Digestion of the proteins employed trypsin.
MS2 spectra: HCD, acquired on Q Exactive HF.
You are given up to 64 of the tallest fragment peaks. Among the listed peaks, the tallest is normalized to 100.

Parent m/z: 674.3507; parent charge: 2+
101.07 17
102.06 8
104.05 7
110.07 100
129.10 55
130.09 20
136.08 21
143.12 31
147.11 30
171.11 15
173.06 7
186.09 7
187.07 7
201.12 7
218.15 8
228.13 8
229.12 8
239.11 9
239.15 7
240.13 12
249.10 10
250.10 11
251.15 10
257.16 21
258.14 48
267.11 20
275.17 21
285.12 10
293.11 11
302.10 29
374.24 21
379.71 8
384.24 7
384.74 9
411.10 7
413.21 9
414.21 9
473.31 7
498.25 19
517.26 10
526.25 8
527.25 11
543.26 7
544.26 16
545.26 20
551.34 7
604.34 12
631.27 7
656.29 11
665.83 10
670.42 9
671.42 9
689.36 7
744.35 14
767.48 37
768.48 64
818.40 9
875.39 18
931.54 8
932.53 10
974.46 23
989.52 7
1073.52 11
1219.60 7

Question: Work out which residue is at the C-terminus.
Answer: It is lysine (K).

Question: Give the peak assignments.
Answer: 147.11 y1, 275.17 y2, 374.24 y3, 473.31 y4, 604.34 y5, 932.53 y8, 1219.60 y11, 631.27 b6, 744.35 b7, 875.39 b8, 974.46 b9, 1073.52 b10, 129.10 y1-18, 130.09 y1-17, 257.16 y2-18, 258.14 y2-17, 665.83 precursor-17^2, 101.07 imm(Q), 104.05 imm(M)

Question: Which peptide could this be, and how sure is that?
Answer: {"KDDGNTIMVVQK": "99%"}

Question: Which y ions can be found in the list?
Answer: y1, y2, y3, y4, y5, y8 and y11.

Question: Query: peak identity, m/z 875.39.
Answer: The ion b8 accounts for m/z 875.39: the first 8 residues (KDDGNTIM), charge 1+.

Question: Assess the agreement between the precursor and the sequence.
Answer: The computed m/z is 674.3505; the error is therefore +0.3 ppm.